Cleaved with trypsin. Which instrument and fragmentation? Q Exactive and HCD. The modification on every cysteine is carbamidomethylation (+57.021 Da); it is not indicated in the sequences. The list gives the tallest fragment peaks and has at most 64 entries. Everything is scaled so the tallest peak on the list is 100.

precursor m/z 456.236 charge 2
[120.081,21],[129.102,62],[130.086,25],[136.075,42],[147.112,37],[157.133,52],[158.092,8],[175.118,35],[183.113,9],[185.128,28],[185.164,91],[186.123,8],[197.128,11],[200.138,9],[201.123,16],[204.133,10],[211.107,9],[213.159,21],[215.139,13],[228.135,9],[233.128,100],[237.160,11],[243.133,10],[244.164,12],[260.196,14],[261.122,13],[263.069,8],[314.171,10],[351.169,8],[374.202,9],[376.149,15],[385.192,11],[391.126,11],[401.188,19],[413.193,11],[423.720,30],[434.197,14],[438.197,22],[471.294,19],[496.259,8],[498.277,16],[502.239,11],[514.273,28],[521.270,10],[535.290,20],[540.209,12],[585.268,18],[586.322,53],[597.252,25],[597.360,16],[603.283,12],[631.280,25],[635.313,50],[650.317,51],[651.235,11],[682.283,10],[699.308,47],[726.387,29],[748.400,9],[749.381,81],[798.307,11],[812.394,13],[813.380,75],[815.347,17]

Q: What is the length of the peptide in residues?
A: 8 residues.

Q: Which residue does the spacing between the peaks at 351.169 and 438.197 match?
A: A residue mass of 87.032, that of serine (S), matches the observed gap of 87.028.

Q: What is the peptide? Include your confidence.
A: {"VLNFSM[Oxidation]GK": "near certain, 99%"}

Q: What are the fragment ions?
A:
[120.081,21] [Imm-F],[129.102,62] [y1-H2O],[130.086,25] [y1-NH3],[136.075,42] [unassigned],[147.112,37] [y1],[157.133,52] [unassigned],[158.092,8] [unassigned],[175.118,35] [unassigned],[183.113,9] [unassigned],[185.128,28] [unassigned],[185.164,91] [a2],[186.123,8] [y2-H2O],[197.128,11] [unassigned],[200.138,9] [unassigned],[201.123,16] [unassigned],[204.133,10] [y2],[211.107,9] [unassigned],[213.159,21] [b2],[215.139,13] [unassigned],[228.135,9] [unassigned],[233.128,100] [unassigned],[237.160,11] [unassigned],[243.133,10] [unassigned],[244.164,12] [unassigned],[260.196,14] [unassigned],[261.122,13] [unassigned],[263.069,8] [unassigned],[314.171,10] [unassigned],[351.169,8] [y3],[374.202,9] [y4-CH4SO],[376.149,15] [unassigned],[385.192,11] [unassigned],[391.126,11] [unassigned],[401.188,19] [unassigned],[413.193,11] [unassigned],[423.720,30] [unassigned],[434.197,14] [unassigned],[438.197,22] [y4],[471.294,19] [unassigned],[496.259,8] [unassigned],[498.277,16] [unassigned],[502.239,11] [unassigned],[514.273,28] [unassigned],[521.270,10] [y5-CH4SO],[535.290,20] [unassigned],[540.209,12] [unassigned],[585.268,18] [y5],[586.322,53] [unassigned],[597.252,25] [unassigned],[597.360,16] [unassigned],[603.283,12] [unassigned],[631.280,25] [unassigned],[635.313,50] [y6-CH4SO],[650.317,51] [unassigned],[651.235,11] [unassigned],[682.283,10] [y6-NH3],[699.308,47] [y6],[726.387,29] [unassigned],[748.400,9] [y7-CH4SO],[749.381,81] [unassigned],[798.307,11] [unassigned],[812.394,13] [y7],[813.380,75] [unassigned],[815.347,17] [unassigned]